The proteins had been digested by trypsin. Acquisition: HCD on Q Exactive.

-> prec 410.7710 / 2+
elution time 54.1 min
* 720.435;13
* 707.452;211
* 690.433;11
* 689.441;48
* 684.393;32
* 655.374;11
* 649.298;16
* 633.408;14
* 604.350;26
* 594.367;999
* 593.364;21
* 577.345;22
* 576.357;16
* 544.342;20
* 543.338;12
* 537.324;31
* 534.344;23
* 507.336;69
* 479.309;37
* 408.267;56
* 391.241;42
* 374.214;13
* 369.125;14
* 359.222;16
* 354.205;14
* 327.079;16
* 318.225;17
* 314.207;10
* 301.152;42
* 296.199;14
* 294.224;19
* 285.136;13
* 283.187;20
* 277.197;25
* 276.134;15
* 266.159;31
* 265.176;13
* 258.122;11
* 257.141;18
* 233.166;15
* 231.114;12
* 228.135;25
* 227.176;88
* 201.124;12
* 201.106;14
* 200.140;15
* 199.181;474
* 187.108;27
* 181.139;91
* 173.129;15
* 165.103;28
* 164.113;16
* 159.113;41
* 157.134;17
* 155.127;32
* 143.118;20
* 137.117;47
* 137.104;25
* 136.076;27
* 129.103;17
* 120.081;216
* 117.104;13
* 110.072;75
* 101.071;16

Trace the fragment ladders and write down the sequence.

For the precursor at m/z 410.7710 in charge state 2+, the neutral mass is 819.527 Da.

Reading the y ions from the C-terminus, with water plus a proton (19.018) as the start:
y1 181.139: +162.121 = R(+6.02)
y2 294.224: +113.085 = L/I
y3 408.267: +114.043 = N
y4 507.336: +99.069 = V
y5 594.367: +87.031 = S
y6 707.452: +113.085 = L/I
Gap from the last y ion to MH+: 113.08 = L/I

Reading from the N-terminal end, the b series starts at a proton (1.007):
b2 227.176: +226.169 = a gap consistent with L/I + L/I
b3 314.207: +87.031 = S

The spectrum matches LLSVNIR[+6.0201], whose calculated mass is 819.527 Da. These steps cannot tell L from I.

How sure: 99%
Peak labels: 159.113 (SV-CO internal), 164.113 (y1-NH3), 173.129 (LS-CO internal), 181.139 (y1), 187.108 (SV internal), 199.181 (a2), 200.140 (NI-CO internal), 201.124 (LS internal), 227.176 (b2), 228.135 (NI internal), 277.197 (y2-NH3), 294.224 (y2), 296.199 (b3-H2O), 301.152 (SVN internal), 314.207 (b3), 391.241 (y3-NH3), 408.267 (y3), 507.336 (y4), 576.357 (y5-H2O), 577.345 (y5-NH3), 594.367 (y5), 689.441 (y6-H2O), 707.452 (y6)